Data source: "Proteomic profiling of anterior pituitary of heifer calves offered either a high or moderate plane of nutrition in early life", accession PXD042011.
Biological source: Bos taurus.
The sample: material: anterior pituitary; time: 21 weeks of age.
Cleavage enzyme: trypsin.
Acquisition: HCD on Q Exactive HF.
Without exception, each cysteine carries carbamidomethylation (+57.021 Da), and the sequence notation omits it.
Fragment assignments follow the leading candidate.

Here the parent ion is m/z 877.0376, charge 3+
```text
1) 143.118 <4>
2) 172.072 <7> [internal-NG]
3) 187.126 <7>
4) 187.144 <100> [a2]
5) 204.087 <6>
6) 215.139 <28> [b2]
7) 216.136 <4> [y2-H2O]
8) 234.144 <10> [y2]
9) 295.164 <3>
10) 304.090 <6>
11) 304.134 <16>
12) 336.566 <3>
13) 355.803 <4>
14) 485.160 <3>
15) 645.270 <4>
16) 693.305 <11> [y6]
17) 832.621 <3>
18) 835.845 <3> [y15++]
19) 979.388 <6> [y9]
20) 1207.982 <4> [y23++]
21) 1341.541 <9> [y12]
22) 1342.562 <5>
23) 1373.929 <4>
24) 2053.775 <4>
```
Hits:
1) TLNGGSDAQDSNQPQHNGDSNEESK (prob. 90%)
Calculated monoisotopic mass: 2628.0920 Da; Matched intensity: 72%; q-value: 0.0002; Protein's organism: Bos taurus; Observed mass: 2628.091 Da